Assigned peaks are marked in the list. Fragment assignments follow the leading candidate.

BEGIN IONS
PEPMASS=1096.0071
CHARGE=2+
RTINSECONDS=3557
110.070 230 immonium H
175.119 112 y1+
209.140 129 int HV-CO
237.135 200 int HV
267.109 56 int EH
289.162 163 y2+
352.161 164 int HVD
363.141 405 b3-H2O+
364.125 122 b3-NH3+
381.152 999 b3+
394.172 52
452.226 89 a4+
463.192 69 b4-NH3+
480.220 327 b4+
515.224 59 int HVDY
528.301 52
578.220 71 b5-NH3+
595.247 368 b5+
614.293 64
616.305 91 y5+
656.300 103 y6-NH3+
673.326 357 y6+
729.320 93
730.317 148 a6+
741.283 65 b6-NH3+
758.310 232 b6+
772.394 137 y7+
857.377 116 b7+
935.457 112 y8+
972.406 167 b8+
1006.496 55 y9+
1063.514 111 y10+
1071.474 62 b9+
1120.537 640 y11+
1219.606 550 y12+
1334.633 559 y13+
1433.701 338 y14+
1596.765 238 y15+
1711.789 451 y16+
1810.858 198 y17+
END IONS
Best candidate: NEHVDYVDVGGAYVGPTQ[Deamidated]NR
Probability: 95%
Modifications: deamidation on Q18; Calculated mass: 2189.9978 Da; Error: +0.9 ppm; Share of listed intensity explained: 97%; Order taken from the database: N1-H3, P16-Q18

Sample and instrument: Organism: Homo sapiens. Conditions of this sample: clinical group: histologically normal; time: fetal; material: placenta; extract: basic reversed-phase peptide fractionation; method: basic reversed-phase fractionation, LTQ Orbitrap Elite; fraction: 22. Proteins were subjected to digestion with trypsin. Fragmentation was done with HCD.